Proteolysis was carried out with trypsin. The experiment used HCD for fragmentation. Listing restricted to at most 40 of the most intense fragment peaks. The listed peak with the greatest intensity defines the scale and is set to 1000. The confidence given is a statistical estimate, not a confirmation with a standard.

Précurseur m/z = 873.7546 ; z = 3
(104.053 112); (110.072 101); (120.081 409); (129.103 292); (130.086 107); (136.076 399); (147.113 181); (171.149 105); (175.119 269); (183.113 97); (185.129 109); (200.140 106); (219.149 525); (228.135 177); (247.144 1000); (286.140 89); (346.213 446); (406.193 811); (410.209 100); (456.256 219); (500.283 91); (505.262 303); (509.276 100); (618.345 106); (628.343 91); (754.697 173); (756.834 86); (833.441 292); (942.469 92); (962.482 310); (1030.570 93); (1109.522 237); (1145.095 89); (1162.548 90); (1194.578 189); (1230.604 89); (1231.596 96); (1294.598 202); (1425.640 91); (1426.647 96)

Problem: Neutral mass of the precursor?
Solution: Mass (neutral) 2618.242 Da, computed as (m/z − 1.00728) × 3.

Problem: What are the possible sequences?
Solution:
#1 VFVYINSGSGAVMNAM[Oxidation]ETNLVGSDK | confident

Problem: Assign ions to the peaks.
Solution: 104.053 imm(M) | 120.081 imm(F) | 129.103 y1-H2O | 130.086 y1-NH3 | 136.076 imm(Y) | 147.113 y1 | 200.140 internal IN-CO | 219.149 a2 | 228.135 internal IN | 247.144 b2 | 346.213 b3 | 406.193 y4 | 410.209 internal FVY | 505.262 y5 | 509.276 b4 | 618.345 y6 | 833.441 y8 | 962.482 y9 | 1109.522 y10 | 1162.548 y11-H2O | 1230.604 y12-CH4SO | 1294.598 y12 | 1425.640 y13 | 1426.647 y13 M+1